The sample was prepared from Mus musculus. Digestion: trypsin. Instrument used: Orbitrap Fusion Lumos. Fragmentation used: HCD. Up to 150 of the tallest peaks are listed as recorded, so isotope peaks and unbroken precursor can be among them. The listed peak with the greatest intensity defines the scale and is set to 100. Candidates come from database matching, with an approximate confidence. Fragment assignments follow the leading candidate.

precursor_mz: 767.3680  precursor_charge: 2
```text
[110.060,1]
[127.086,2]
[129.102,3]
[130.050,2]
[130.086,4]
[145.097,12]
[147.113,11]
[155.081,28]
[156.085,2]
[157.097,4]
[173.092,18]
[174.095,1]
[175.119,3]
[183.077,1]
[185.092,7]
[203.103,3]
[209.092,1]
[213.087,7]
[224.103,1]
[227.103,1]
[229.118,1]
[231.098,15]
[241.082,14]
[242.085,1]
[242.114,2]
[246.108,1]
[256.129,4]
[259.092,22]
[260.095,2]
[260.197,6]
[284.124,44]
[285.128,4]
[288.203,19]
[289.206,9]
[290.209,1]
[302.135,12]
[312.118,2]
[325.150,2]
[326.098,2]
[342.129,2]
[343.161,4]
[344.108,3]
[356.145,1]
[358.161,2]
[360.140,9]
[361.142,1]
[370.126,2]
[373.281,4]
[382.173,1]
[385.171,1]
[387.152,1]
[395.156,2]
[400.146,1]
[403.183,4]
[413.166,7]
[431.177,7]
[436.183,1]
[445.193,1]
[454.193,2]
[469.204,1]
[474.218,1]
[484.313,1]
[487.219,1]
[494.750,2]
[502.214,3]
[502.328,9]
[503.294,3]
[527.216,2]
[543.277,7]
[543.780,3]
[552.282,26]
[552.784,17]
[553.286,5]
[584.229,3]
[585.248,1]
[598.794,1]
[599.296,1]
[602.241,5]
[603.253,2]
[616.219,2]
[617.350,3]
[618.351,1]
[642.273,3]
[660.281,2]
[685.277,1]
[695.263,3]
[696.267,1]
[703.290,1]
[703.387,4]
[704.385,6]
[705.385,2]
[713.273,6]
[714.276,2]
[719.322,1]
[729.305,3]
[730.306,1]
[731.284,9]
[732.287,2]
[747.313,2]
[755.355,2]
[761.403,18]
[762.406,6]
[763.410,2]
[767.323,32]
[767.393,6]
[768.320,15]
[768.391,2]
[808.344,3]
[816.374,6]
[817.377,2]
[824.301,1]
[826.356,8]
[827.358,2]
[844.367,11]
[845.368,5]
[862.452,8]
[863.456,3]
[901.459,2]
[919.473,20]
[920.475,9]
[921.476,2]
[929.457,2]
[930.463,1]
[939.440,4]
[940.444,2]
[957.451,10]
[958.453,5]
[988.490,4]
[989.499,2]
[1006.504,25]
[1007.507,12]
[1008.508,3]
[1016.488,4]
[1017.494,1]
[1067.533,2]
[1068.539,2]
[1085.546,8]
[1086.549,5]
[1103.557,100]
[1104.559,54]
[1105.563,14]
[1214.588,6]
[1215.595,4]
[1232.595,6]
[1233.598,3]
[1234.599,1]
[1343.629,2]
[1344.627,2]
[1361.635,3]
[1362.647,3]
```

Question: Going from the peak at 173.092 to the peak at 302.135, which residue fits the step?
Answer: The spacing of 129.043 matches glutamate (E), whose residue mass is 129.043.

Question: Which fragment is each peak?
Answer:
147.113  y1+
260.197  y2+
373.281  y3+
502.328  y4+
617.350  y5+
704.385  y6+
761.403  y7+
862.452  y8+
919.473  y9+
1006.504  y10+
1103.557  y11+
552.282  y11++
1232.595  y12+
1361.635  y13+
173.092  b2+
302.135  b3+
431.177  b4+
129.102  y1-H2O+
130.086  y1-NH3+
484.313  y4-H2O+
901.459  y9-H2O+
988.490  y10-H2O+
494.750  y10-H2O++
1085.546  y11-H2O+
543.277  y11-H2O++
1214.588  y12-H2O+
1343.629  y13-H2O+
155.081  b2-H2O+
284.124  b3-H2O+
413.166  b4-H2O+
145.097  a2+
403.183  a4+
157.097  int(PS-CO)
185.092  int(PS)
203.103  int(TE-CO)
209.092  int(EP-H2O)
213.087  int(TE-H2O)
224.103  int(PSG-H2O)
227.103  int(EP)
231.098  int(TE)
241.082  int(EE-H2O)
242.114  int(PSG)
246.108  int(SGT)
259.092  int(EE)
342.129  int(TEE-H2O)
343.161  int(PSGT)
356.145  int(EEP)
358.161  int(DEL)
360.140  int(TEE)
445.193  int(SDEL)
156.085  b2-H2O+ isotope
174.095  b2+ isotope
242.085  int(EE-H2O) isotope
260.095  int(EE) isotope
285.128  b3-H2O+ isotope
361.142  int(TEE) isotope
543.780  y11-H2O++ isotope
552.784  y11++ isotope
553.286  y11++ 2nd isotope
618.351  y5+ isotope
705.385  y6+ isotope
762.406  y7+ isotope
763.410  y7+ 2nd isotope
863.456  y8+ isotope
920.475  y9+ isotope
921.476  y9+ 2nd isotope
989.499  y10-H2O+ isotope
1007.507  y10+ isotope
1008.508  y10+ 2nd isotope
1086.549  y11-H2O+ isotope
1104.559  y11+ isotope
1105.563  y11+ 2nd isotope
1215.595  y12-H2O+ isotope
1233.598  y12+ isotope
1234.599  y12+ 2nd isotope
1344.627  y13-H2O+ isotope
1362.647  y13+ isotope

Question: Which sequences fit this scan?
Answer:
1. ATEEPSGTGSDELIK [99%]